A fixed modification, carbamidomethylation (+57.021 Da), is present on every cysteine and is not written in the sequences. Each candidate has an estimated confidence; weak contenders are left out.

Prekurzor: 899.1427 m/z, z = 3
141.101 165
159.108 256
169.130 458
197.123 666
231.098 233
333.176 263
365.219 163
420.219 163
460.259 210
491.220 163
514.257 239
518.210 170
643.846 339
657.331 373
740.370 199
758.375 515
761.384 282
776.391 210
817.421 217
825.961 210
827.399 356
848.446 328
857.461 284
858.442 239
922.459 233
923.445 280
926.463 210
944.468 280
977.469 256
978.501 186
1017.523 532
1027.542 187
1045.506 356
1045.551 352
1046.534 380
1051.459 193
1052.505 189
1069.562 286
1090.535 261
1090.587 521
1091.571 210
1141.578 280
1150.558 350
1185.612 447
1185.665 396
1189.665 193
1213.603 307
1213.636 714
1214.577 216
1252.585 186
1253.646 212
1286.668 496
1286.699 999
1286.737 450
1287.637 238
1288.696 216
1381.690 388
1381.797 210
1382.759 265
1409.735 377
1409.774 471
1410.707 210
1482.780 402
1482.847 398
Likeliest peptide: RPSTSQTVSTPAPVPVIESTEAIEAK
Confidence: 0.90
Mods: none; Mass error: -0.5 ppm; Matched intensity: 35%; Backbone bonds with an ion: 9 of 25; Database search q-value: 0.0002; Species: Homo sapiens
Fragment matches:
365.219,int(PAPV)
420.219,b8-18^2+
514.257,b10-18^2+
643.846,y12^2+
657.331,b6
740.370,b7-18
758.375,b7
825.961,y16^2+
848.446,y8
857.461,b8
926.463,b9-18
944.468,b9
977.469,y9
1017.523,a10
1045.506,b10
1185.612,a12
1213.603,b12
1286.699,y12
1409.735,b14
1482.780,y14

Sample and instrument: The sample material stems from Homo sapiens. One-shot shotgun proteome profiling of a human induced pluripotent stem cell line without prefractionation, using a long monolithic silica C18 capillary column and a long gradient. Measurements were made in triplicate to build a customised protein database. Experimental condition: strain: 201B7 induced pluripotent stem cell line (passage 32); material: cell lysate tryptic digest. Proteolysis: trypsin. Instrument of acquisition: TripleTOF 5600.